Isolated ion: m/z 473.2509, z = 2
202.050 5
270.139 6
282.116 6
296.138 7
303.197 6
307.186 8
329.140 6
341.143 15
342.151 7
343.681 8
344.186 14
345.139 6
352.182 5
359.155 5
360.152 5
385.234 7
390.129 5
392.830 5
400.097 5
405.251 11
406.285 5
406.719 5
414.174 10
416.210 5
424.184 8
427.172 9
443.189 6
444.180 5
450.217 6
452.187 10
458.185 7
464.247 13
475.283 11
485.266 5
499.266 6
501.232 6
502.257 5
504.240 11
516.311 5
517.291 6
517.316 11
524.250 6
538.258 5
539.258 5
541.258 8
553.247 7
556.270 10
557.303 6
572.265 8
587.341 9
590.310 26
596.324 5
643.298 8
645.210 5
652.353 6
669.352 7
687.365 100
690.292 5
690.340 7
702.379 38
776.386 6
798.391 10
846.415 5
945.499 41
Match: DKDAAAAVGK (0.99)
PTMs: none
Chemical formula: C39H68N12O15
Mass error: -5.8 ppm
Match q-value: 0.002
Protein: Large ribosomal subunit protein uL18 (rplR, B8H4F0)
Location: 66-75
Species: Caulobacter vibrioides
Cleavage: one end was not made by the enzyme
Interpreted peaks:
mz,ion
341.14,b3-H2O+
359.16,b3+
464.25,precursor-H2O++
501.23,b5+
516.31,y6+
572.27,b6+
587.34,y7+
643.30,b7+
702.38,y8+
945.50,precursor+

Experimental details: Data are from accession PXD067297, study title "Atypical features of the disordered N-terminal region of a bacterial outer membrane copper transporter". Material from Caulobacter vibrioides NA1000 was analysed. The sample: strain: NA1000; medium: PYE. The proteins underwent trypsin digestion. Source instrument: timsTOF Pro.